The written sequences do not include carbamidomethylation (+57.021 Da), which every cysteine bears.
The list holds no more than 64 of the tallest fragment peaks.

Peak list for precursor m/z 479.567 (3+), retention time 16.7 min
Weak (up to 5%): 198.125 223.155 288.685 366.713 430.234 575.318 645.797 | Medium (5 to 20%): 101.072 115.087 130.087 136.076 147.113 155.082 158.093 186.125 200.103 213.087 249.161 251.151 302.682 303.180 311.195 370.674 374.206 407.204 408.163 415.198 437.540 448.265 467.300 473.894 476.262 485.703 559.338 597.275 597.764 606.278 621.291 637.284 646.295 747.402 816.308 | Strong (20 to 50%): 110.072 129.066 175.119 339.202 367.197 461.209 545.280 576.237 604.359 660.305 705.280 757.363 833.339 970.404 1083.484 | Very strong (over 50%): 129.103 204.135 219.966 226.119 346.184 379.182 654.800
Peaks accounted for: imm. Q = 101.072, imm. H = 110.072, y1-NH3 = 158.093, y1 = 175.119, int PQ-CO = 198.125, int LH-CO = 223.155, int PQ = 226.119, int LH = 251.151, b5++ = 302.682, int PQL = 339.202, y3 = 346.184, b6++ = 366.713, y7-H2O++ = 408.163, y4 = 461.209, b4 = 467.300, parent-NH3+++ = 473.894, int PQLH = 476.262, y8++ = 485.703, y5 = 576.237, y10-H2O++ = 597.275, y10-NH3++ = 597.764, b5 = 604.359, y10++ = 606.278, y11-H2O++ = 645.797, y11++ = 654.800, y6 = 705.280, y7-NH3 = 816.308, y7 = 833.339, y8 = 970.404, y9 = 1083.484
Match: KPQLHQEDDGNR
Reliability: 0.99
Calculated mass: 1435.6804 Da | Intensity explained: 51% | Backbone bonds with an ion: 10 of 11 | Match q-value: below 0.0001 | Precursor neutral mass: 1435.679 Da | Order not fixed by the main ion series: G10-N11

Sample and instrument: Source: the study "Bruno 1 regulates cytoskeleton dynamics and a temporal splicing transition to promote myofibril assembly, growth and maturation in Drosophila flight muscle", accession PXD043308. In terms of species, the sample is from Drosophila melanogaster. Sample details: material: flight muscle. Cleavage enzyme: trypsin. The spectra come from Q Exactive HF, and fragmentation was by HCD.